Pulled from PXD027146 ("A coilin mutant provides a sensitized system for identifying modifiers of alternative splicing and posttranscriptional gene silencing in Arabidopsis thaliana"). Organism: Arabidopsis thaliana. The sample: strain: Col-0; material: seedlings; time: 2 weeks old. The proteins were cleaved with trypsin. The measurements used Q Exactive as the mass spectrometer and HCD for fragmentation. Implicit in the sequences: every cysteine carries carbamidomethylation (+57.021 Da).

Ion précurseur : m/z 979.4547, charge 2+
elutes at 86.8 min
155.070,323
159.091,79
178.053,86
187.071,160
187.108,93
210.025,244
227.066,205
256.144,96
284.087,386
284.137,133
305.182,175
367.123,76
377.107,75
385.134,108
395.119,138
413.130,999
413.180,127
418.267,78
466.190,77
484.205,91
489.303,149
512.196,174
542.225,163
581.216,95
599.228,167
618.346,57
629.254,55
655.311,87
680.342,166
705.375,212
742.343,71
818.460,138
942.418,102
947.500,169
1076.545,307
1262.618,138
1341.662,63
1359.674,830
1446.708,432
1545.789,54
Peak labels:
159.091	W immonium
187.071	int(GE)
187.108	int(VS)
227.066	b2
256.144	int(PW-CO)
284.087	b3
284.137	int(PW)
305.182	y3
385.134	a4
395.119	b4-H2O
413.130	b4
413.180	int(PWE)
418.267	y4
484.205	a5
489.303	y5
512.196	b5
542.225	int(PWEE)
581.216	b6-H2O
599.228	b6
618.346	y6
655.311	int(PWEEL)
680.342	y12++
705.375	y7
742.343	int(PWEELS)
818.460	y8
947.500	y9
1076.545	y10
1262.618	y11
1341.662	y12-H2O
1359.674	y12
1446.708	y13
1545.789	y14
Candidate: EN[Ammonia-loss]GEVSPWEELSEALSAK 75%